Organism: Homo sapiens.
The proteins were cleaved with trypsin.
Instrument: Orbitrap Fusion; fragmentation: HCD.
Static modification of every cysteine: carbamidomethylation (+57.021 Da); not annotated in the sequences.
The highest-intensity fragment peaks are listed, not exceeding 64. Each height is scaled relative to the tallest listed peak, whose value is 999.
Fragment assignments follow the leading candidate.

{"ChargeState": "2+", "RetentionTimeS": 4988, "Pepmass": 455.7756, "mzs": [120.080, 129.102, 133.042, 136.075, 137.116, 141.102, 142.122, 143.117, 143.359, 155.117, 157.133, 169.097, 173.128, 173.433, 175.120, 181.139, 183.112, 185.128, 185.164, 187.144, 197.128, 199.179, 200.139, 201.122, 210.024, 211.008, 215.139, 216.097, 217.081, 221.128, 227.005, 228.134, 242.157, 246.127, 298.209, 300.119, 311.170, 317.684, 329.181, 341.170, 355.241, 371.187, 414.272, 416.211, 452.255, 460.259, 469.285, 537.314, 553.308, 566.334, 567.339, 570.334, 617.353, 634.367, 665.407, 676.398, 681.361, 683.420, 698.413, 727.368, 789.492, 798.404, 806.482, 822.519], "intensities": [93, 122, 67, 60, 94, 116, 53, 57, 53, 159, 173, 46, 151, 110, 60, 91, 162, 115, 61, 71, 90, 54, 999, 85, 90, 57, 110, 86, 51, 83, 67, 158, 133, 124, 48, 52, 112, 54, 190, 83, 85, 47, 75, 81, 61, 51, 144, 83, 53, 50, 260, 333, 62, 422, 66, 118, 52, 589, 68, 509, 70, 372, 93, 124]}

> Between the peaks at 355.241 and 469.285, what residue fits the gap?
Delta = 114.044; match: asparagine (N) (residue mass 114.043).

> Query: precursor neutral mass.
909.537 Da. Working: subtract the proton mass 1.00728 from the m/z, then multiply by 2.

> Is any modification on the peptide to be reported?
Yes. What should be reported: a heavy SILAC label on K8.

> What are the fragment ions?
137.12 is y1-H2O | 200.14 is a2 | 228.13 is b2 | 242.16 is y2 | 311.17 is int. ITN-H2O | 329.18 is int. ITN | 355.24 is y3 | 416.21 is int. TNLS | 452.26 is y4-NH3 | 469.29 is y4 | 553.31 is y5-NH3 | 570.33 is y5 | 665.41 is y6-H2O | 683.42 is y6

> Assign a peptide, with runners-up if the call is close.
NIITNLSK(+8)
Reliability: 99%

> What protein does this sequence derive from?
DNA topoisomerase 1 (TOP1, P11387), residues 292 to 299.

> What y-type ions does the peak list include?
y2, y3, y4, y5 and y6.

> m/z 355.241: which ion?
The signal at m/z 355.241 is annotated y3: the last 3 residues (LSK), charge 1+.

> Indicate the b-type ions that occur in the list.
b2.